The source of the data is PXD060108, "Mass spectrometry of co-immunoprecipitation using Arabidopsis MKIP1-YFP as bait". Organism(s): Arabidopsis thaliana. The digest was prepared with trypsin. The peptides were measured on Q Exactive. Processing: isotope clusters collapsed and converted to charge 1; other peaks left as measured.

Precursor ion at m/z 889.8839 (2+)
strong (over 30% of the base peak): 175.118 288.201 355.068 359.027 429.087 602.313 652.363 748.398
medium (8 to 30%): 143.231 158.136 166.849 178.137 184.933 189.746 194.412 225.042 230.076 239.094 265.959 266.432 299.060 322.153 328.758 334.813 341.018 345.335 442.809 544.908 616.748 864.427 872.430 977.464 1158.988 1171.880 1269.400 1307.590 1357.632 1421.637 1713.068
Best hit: DNQNSDQNDEM(+15.99)ALIR (confidence 99%)
Modifications: oxidation on M11 | Elemental formula: C68H111N23O31S | Theoretical neutral mass: 1777.7537 Da | Error: -0.3 ppm | Matched intensity: 22% | Bond coverage: 7 of 14 | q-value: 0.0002 | From protein: Protein TIC 214 (TIC214, P56785)
Ions assigned: 175.118 y1, 288.201 y2, 748.398 y6, 977.464 y8, 1307.590 y11, 1421.637 y12, 230.076 b2, 1357.632 y12-CH4SO